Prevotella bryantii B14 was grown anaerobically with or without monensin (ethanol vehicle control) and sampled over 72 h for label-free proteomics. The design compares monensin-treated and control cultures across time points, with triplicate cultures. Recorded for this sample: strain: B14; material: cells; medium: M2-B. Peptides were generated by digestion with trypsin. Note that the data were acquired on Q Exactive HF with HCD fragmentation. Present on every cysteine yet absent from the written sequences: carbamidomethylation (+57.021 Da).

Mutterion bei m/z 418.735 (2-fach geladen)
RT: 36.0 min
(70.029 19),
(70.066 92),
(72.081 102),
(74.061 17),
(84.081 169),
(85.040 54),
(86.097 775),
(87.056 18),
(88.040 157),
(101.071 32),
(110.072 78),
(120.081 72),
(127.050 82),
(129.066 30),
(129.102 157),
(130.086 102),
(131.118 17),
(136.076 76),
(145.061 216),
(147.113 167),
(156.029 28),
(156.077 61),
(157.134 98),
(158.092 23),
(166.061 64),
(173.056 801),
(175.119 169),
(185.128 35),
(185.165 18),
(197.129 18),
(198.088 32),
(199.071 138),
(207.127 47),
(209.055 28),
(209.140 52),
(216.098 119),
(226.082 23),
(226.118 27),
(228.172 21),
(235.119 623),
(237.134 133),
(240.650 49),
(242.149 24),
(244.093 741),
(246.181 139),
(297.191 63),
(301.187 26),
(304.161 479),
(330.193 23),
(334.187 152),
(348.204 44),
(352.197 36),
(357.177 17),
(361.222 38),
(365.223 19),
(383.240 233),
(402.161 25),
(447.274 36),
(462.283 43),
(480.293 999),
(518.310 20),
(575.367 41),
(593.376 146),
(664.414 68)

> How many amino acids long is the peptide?
8 residues.

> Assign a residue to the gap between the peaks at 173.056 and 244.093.
Measured gap 71.037 versus residue mass 71.037: a match to alanine (A).

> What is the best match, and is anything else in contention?
DGALPHVK
Assignment confidence: 99%

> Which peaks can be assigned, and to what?
70.066 [immonium P] | 72.081 [immonium V] | 84.081 [immonium K-NH3] | 86.097 [immonium L/I] | 88.040 [a1] | 101.071 [GA-CO internal] | 110.072 [immonium H] | 129.066 [GA internal] | 129.102 [y1-H2O] | 130.086 [y1-NH3] | 145.061 [a2] | 147.113 [y1] | 157.134 [AL-CO internal] | 173.056 [b2] | 185.128 [AL internal] | 209.140 [HV-CO internal] | 216.098 [a3] | 226.082 [b3-H2O] | 228.172 [y2-H2O] | 235.119 [PH internal] | 237.134 [HV internal] | 240.650 [y4^2+] | 242.149 [GAL internal] | 244.093 [b3] | 246.181 [y2] | 297.191 [y5^2+] | 334.187 [PHV internal] | 348.204 [LPH internal] | 357.177 [b4] | 361.222 [y7^2+] | 383.240 [y3] | 447.274 [LPHV internal] | 462.283 [y4-H2O] | 480.293 [y4] | 593.376 [y5] | 664.414 [y6]